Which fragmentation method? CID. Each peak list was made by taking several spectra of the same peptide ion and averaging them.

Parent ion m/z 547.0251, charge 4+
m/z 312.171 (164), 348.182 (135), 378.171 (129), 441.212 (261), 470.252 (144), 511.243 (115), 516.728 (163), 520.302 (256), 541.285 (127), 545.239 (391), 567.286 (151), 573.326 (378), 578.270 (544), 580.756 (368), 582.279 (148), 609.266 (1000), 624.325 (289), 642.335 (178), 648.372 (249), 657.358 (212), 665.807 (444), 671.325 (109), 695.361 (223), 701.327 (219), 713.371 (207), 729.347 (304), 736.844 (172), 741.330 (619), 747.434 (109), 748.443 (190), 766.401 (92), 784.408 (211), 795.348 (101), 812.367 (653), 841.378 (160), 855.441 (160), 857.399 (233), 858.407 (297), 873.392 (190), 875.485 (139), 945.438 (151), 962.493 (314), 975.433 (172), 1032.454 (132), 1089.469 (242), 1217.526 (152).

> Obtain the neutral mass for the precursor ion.
2184.071 Da, where the mass equals 4 times (m/z − 1.00728).

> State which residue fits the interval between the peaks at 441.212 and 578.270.
They sit 137.058 apart, and that matches histidine (H) (residue mass 137.059).

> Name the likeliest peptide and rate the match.
IEAGVATAAALGAGGYAYHEHR, very high, 99%

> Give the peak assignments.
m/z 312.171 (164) [y2], 348.182 (135) [?], 378.171 (129) [?], 441.212 (261) [y3], 470.252 (144) [b5], 511.243 (115) [?], 516.728 (163) [y8++], 520.302 (256) [?], 541.285 (127) [b6], 545.239 (391) [y9++], 567.286 (151) [?], 573.326 (378) [?], 578.270 (544) [y4], 580.756 (368) [y10++], 582.279 (148) [?], 609.266 (1000) [y11++], 624.325 (289) [b7-H2O], 642.335 (178) [b7], 648.372 (249) [?], 657.358 (212) [?], 665.807 (444) [y12++], 671.325 (109) [?], 695.361 (223) [b8-H2O], 701.327 (219) [y13++], 713.371 (207) [b8], 729.347 (304) [?], 736.844 (172) [y14++], 741.330 (619) [y5], 747.434 (109) [?], 748.443 (190) [?], 766.401 (92) [b9-H2O], 784.408 (211) [b9], 795.348 (101) [y6-NH3], 812.367 (653) [y6], 841.378 (160) [?], 855.441 (160) [b10], 857.399 (233) [?], 858.407 (297) [y17++], 873.392 (190) [?], 875.485 (139) [?], 945.438 (151) [?], 962.493 (314) [?], 975.433 (172) [y7], 1032.454 (132) [y8], 1089.469 (242) [y9], 1217.526 (152) [y11].

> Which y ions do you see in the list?
y2, y3, y4, y5, y6, y7, y8, y9, y10, y11, y12, y13, y14 and y17.

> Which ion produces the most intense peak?
The peak at m/z 609.266 is the ion y11++, which here means the last 11 residues (GAGGYAYHEHR), charge 2+.